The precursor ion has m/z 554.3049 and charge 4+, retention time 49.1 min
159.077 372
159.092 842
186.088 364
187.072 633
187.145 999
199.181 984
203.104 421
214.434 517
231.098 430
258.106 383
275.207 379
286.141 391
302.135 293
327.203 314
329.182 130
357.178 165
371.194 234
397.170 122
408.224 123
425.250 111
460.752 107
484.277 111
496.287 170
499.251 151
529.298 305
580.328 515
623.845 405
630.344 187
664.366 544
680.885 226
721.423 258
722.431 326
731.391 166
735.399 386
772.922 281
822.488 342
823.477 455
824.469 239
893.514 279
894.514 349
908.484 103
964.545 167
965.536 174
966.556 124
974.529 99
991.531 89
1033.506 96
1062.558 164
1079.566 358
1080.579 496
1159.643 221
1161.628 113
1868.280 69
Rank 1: LIGEAWGQLSPAQKAPYEKK
Chance of being right: 90%
Monoisotopic mass: 2213.1845 Da
Intensity explained: 34%
Backbone bonds with an ion: 8 of 19
From protein: High mobility group protein B2 (PF3D7_0817900, Q8IB14)
Protein positions: 59-78
Measured neutral mass: 2213.190 Da
Order not shown by the fragments: L1-A5, G7-L9, P11-A12, Q13-K14, P16-E18
Peak assignments:
mz,ion
159.092,imm. W
199.181,a(2)
275.207,y(2)
329.182,int. QLS
371.194,int. IGEA
425.250,int. PAQK
484.277,b(5)
496.287,y(8)²⁺
580.328,y(10)²⁺
623.845,y(11)²⁺
664.366,y(5)
731.391,b(14)-H2O²⁺
735.399,y(6)
772.922,y(14)²⁺
974.529,y(8)-NH3
1159.643,y(10)
Looks chimeric with: TLKGETTTEAVDAATAEKVFK/4 at m/z 553.29, with b(5) 529.298, b(6) 630.344, y(6) 721.423, y(8) 893.514, y(9) 964.545, y(10) 1079.566

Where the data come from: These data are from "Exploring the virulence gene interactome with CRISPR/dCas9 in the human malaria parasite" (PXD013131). Sample organism: Plasmodium falciparum 3D7. The study identifies proteins associated with var virulence gene regulatory elements in Plasmodium falciparum by targeting a tagged, catalytically inactive Cas9 to var promoters or introns, cross-linking, and immunoprecipitating chromatin for label-free proteomics. A non-targeted dCas9 strain served as background control, with replicate immunoprecipitations per strain. Experimental condition: strain: 3D7. Proteolytic enzyme: trypsin. Recorded with HCD fragmentation (instrument: Q Exactive HF-X).